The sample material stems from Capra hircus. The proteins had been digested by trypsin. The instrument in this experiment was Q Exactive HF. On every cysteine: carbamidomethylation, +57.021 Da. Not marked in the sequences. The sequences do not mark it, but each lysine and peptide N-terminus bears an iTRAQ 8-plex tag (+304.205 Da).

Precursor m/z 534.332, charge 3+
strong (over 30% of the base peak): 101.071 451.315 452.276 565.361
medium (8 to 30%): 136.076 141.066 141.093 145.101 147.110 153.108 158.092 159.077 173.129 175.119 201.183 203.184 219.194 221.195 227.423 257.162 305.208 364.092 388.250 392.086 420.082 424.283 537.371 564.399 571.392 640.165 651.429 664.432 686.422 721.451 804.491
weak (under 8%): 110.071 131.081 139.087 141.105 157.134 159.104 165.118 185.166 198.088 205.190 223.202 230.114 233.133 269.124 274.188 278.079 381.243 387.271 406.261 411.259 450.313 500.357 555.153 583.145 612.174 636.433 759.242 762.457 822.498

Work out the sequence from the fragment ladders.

The precursor, m/z 534.332 with charge state 3+, has neutral mass 1599.974 Da.

The y series is read from the C-terminus and starts from water plus a proton (19.018):
y1 451.315: +432.297 = K(+304.21)
y2 564.399: +113.084 = L/I
y3 651.429: +87.030 = S
Beyond the last y ion, up to the whole peptide (MH+): 949.55 = a gap of unknown composition

b ions, from the N-terminus, starting at a proton (1.007):
b1 452.276: +451.269 = F with the terminal +304.21
b2 565.361: +113.085 = L/I
b3 664.432: +99.071 = V
b4 721.451: +57.019 = G
b5 822.498: +101.047 = T

The complement of y 651.429 lies 128.06 from b 822.498: Q

The peptide in the match is FLVGTQSLK, at 1599.981 Da by calculation. The steps do not tell L from I, so the letters chosen there are not shown by the ladders.

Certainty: firm
Peak labels: imm. Q at 101.071, internal-GT-CO at 131.081, internal-GT-H2O at 141.066, internal-GT at 159.077, internal-TQ at 230.114, y2-NH3++ at 274.188, y4-H2O++ at 381.243, a1 at 424.283, y1 at 451.315, b1 at 452.276, a2 at 537.371, y2 at 564.399, b2 at 565.361, a3 at 636.433, y3 at 651.429, b3 at 664.432, b4 at 721.451, y4-NH3 at 762.457, b5-H2O at 804.491, b5 at 822.498